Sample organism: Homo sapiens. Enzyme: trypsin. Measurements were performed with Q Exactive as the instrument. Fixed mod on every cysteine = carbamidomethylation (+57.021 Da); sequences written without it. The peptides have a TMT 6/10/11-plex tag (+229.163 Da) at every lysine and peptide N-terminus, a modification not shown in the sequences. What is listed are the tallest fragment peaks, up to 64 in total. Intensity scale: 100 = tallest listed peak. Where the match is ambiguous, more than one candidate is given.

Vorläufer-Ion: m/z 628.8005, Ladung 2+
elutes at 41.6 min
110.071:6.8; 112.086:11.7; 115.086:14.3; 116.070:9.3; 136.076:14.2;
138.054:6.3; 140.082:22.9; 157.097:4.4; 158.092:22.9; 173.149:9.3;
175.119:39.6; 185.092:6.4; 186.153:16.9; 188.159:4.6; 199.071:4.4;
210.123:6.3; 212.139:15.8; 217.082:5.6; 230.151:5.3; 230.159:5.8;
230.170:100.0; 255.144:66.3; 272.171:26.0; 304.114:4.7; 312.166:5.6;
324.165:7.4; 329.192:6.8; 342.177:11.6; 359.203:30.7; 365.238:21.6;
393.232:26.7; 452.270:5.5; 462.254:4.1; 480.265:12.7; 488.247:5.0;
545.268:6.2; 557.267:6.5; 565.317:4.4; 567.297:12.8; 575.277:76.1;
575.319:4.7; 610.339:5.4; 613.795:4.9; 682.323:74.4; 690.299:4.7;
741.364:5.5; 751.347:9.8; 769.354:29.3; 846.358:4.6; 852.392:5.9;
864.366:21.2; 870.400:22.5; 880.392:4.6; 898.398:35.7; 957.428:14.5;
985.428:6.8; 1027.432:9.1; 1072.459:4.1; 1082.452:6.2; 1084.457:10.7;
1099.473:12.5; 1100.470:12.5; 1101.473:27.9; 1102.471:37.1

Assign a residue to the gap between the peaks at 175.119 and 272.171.
It works out to 97.052, which fits proline (P) (residue mass 97.053).

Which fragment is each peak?
| m/z | ion |
|---|---|
| 175.119 | y1 |
| 272.171 | y2 |
| 359.203 | y3 |
| 488.247 | y4 |
| 575.277 | y5 |
| 690.299 | y6 |
| 864.366 | y8 |
| 393.232 | b1 |
| 480.265 | b2 |
| 567.297 | b3 |
| 682.323 | b4 |
| 769.354 | b5 |
| 898.398 | b6 |
| 985.428 | b7 |
| 158.092 | y1-17 |
| 255.144 | y2-17 |
| 342.177 | y3-17 |
| 557.267 | y5-18 |
| 846.358 | y8-18 |
| 462.254 | b2-18 |
| 751.347 | b5-18 |
| 880.392 | b6-18 |
| 365.238 | a1 |
| 452.270 | a2 |
| 741.364 | a5 |
| 870.400 | a6 |
| 957.428 | a7 |
| 157.097 | SP-28 internal |
| 185.092 | SP internal |
| 199.071 | SE-18 internal |
| 217.082 | SE internal |
| 304.114 | SES internal |
| 112.086 | immonium R-17 |
| 136.076 | immonium Y |
| 230.170 | tag ion |

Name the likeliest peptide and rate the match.
YSSDSESPR (99%)

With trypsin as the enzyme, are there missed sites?
None were missed.

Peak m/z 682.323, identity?
m/z 682.323 is due to b4, that is, the first 4 residues (YSSD), charge 1+.